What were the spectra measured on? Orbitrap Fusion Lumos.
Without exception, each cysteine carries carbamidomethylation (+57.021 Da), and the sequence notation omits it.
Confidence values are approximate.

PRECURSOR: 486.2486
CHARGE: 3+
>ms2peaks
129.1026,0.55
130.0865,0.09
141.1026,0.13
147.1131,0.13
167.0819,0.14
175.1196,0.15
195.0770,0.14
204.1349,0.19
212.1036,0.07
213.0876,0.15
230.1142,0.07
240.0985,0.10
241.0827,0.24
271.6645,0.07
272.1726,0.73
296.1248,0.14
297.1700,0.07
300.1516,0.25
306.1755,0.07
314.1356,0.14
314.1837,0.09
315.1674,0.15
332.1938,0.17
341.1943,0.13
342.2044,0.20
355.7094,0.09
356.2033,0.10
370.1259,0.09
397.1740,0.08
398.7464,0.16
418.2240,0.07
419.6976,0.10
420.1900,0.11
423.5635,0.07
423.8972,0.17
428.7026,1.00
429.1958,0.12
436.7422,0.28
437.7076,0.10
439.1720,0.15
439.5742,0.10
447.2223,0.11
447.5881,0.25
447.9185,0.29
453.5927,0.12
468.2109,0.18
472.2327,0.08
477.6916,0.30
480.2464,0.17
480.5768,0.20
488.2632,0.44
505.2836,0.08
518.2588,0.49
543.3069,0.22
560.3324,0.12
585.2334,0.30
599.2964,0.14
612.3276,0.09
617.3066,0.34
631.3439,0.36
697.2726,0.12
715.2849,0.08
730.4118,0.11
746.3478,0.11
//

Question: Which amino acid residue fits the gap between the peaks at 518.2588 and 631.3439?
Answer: Between the peaks lies a gap of 113.0851, matching leucine or isoleucine (L/I), for which the residue mass is 113.0841.

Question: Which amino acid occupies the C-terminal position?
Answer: Lysine (K).

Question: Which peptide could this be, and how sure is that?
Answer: QFRKS[Phospho]VLADQGK
Confidence in the match: high

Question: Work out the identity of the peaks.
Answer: 129.10 -> y1-H2O, 518.26 -> y5, 631.34 -> y6, 300.15 -> int. LAD, 543.31 -> b4-NH3, 480.58 -> precursor-NH3^3, 204.13 -> y2, 480.25 -> precursor-H2O^3, 332.19 -> y3, 315.17 -> y3-NH3, 147.11 -> y1, 453.59 -> precursor-H3PO4^3, 560.33 -> b4, 730.41 -> y7, 447.22 -> y4, 130.09 -> y1-NH3, 314.18 -> y3-H2O, 271.66 -> b4-H2O^2

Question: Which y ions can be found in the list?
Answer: y1, y2, y3, y4, y5, y6 and y7.

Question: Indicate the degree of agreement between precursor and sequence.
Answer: The error is +0.3 ppm, given a calculated m/z of 486.2485.

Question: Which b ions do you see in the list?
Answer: b4.

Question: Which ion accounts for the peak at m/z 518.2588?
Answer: The peak at m/z 518.2588 is assigned to y5, which represents the last 5 residues (ADQGK), charge 1+.